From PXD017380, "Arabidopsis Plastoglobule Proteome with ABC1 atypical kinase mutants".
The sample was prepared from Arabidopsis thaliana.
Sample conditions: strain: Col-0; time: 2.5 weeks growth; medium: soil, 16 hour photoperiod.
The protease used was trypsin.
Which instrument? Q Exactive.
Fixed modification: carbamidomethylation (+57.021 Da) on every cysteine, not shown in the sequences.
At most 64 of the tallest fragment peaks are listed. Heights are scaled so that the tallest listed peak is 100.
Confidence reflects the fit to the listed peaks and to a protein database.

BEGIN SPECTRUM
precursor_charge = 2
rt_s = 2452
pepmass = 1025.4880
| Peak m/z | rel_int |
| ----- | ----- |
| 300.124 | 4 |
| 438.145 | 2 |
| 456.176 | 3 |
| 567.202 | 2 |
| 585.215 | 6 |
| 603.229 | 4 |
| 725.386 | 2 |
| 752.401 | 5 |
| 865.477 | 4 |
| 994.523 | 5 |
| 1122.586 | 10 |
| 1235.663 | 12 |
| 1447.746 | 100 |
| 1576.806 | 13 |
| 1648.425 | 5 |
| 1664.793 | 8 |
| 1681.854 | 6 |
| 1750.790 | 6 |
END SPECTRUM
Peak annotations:
- y6+, 752.40
- y7+ +L, 865.48
- y8+ +E, 994.52
- y9+ +Q, 1122.59
- y10+ +I, 1235.66
- y12+ +PD, 1447.75
- y13+ +E, 1576.81
- b3+ +SPD, 300.12
- b6+ +SSE, 603.23
- b5-H2O+, 456.18
- b6-H2O+, 585.22
Proposed peptide: SPDSSEPDIQELSFTELR
Probability correct: 90%
PTMs: none | Mass error: +3.7 ppm | Share of listed intensity explained: 84% | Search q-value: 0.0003 | Protein: L-galactono-1,4-lactone dehydrogenase, mitochondrial (GLDH, Q9SU56) | Organism: Arabidopsis thaliana | Measured neutral mass: 2048.961 Da | Residues whose order the peaks leave open: S1-D3, P7-D8, S13-R18